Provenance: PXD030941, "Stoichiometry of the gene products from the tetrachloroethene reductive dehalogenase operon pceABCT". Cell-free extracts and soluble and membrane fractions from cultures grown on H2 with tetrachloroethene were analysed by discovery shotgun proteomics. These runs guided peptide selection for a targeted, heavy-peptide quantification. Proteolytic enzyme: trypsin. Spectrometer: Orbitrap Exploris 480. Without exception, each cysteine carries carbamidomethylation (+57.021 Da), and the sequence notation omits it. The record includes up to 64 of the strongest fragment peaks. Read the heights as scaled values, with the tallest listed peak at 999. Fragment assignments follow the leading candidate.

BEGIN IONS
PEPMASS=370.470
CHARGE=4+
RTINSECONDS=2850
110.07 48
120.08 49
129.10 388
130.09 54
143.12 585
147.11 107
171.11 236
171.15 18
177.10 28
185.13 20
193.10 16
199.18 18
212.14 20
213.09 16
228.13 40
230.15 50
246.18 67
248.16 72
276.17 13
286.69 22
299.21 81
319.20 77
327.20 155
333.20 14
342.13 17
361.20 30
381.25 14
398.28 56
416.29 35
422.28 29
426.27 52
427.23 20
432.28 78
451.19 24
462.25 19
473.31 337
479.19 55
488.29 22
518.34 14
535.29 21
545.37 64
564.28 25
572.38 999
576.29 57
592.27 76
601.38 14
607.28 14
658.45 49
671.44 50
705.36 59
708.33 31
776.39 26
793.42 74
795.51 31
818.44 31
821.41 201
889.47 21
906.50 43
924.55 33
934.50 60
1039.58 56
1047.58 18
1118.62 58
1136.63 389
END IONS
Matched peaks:
mz,ion
147.11,y1+
248.16,y2+
319.20,y3+
432.28,y4+
545.37,y5+
658.45,y6+
795.51,y7+
924.55,y8+
1039.58,y9+
1136.63,y10+
821.41,b7+
934.50,b8+
1047.58,b9+
129.10,y1-H2O+
130.09,y1-NH3+
230.15,y2-H2O+
1118.62,y10-H2O+
422.28,b4-H2O+
793.42,a7+
906.50,a8+
327.20,int. TKP
342.13,int. PDE
479.19,int. PDEH
592.27,int. PDEHI
705.36,int. PDEHII
110.07,imm. H
Possible identities:
  LTKPDEHIIIATK: very strong, 99%
Modifications: none | Formula: C67H115N17O20 | Bond coverage: 10 of 12 | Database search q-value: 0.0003 | Order not shown by the fragments: L1-K3